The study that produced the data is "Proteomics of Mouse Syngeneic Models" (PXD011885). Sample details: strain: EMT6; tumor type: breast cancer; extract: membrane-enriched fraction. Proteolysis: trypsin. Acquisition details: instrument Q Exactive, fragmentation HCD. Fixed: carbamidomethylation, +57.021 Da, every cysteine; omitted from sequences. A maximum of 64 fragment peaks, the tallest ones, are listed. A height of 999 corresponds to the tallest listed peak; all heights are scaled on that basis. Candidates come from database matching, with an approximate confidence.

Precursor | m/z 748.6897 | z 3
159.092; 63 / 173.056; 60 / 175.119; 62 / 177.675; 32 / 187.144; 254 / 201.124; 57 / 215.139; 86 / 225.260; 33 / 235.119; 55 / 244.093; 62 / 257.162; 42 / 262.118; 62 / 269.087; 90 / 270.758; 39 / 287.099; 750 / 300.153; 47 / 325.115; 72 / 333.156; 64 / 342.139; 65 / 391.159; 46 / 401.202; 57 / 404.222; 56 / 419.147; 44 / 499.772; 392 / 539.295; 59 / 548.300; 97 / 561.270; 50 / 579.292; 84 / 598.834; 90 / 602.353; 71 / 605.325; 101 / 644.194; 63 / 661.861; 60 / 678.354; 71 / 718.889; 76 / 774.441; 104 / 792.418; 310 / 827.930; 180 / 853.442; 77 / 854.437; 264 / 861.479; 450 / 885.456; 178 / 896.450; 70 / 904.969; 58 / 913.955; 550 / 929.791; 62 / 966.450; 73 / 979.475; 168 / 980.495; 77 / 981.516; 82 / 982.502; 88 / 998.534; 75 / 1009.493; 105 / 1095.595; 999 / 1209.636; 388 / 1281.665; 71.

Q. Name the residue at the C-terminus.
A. Arginine, i.e. R.

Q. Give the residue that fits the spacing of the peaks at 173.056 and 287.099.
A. Subtraction gives 114.043, which matches the residue mass of asparagine (N) (114.043).

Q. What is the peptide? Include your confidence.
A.
  DGNMGDAFNINPHSGSIITQR, probability 0.99

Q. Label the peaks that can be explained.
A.
b_2: 173.056
y_1: 175.119
internal-IT-CO: 187.144
internal-SI: 201.124
internal-IT: 215.139
internal-PH: 235.119
internal-GDA: 244.093
internal-FN: 262.118
b_3-H2O: 269.087
b_3: 287.099
internal-AFN: 333.156
internal-GDAF: 391.159
y_3: 404.222
y_9²⁺: 499.772
y_10-H2O²⁺: 539.295
y_10²⁺: 548.300
internal-PHSGSI: 579.292
y_11²⁺: 605.325
b_7-NH3: 644.194
y_12²⁺: 661.861
y_13²⁺: 718.889
y_7: 774.441
y_14²⁺: 792.418
y_15²⁺: 827.930
y_8: 861.479
y_16²⁺: 885.456
y_17-H2O²⁺: 904.969
y_17²⁺: 913.955
y_18²⁺: 979.475
y_9-NH3: 981.516
y_9: 998.534
y_10: 1095.595
y_11: 1209.636

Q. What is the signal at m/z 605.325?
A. The peak at m/z 605.325 is assigned to y_11²⁺, which represents the last 11 residues (NPHSGSIITQR), charge 2+.

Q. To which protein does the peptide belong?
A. FAT atypical cadherin 1 (Fat1, A0A1L1SQU7), residues 1728 to 1748.

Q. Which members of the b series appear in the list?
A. b2 and b3.

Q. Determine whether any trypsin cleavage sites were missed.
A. Missed cleavages: none.